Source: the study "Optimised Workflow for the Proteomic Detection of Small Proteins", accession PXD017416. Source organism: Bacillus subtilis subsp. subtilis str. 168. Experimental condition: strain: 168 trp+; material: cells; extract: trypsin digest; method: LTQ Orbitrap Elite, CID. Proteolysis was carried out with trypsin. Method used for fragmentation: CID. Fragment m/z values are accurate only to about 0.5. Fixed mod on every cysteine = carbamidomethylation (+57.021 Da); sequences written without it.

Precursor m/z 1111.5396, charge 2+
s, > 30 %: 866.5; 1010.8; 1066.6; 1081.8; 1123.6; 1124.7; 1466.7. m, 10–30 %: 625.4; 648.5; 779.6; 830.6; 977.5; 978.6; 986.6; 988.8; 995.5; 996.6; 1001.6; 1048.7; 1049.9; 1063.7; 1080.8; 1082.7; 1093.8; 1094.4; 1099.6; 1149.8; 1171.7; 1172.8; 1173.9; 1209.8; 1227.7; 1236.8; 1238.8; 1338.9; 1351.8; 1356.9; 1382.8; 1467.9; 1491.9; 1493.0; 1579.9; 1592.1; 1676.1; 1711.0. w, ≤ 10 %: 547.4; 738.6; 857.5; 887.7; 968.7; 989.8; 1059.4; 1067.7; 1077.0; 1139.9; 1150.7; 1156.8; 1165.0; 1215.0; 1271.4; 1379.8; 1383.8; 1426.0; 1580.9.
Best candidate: TTPVLMLDDIGAESMTSWVR (good)
Modifications: none
Monoisotopic mass: 2221.0759 Da
Mass error: -5.1 ppm
Matched intensity: 61%
Bond coverage: 13 of 19
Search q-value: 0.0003
Organism: Bacillus subtilis
Stretches of unproven order: P3-L5, S17-R20
Identified fragments:
mz,ion
547.4,y4+
625.4,b6-H2O+
648.5,y5+
738.6,b7-H2O+
779.6,y6+
866.5,y7+
968.7,b9-H2O+
977.5,y8-H2O+
986.6,b9+
995.5,y8+
996.6,y8+ isotope
1010.8,y18++
1066.6,y9+
1067.7,y9+ isotope
1099.6,b10+
1123.6,y10+
1124.7,y10+ isotope
1156.8,b11+
1209.8,b12-H2O+
1227.7,b12+
1236.8,y11+
1351.8,y12+
1356.9,b13+
1426.0,b14-H2O+
1466.7,y13+
1467.9,y13+ isotope
1579.9,y14+
1580.9,y14+ isotope
1711.0,y15+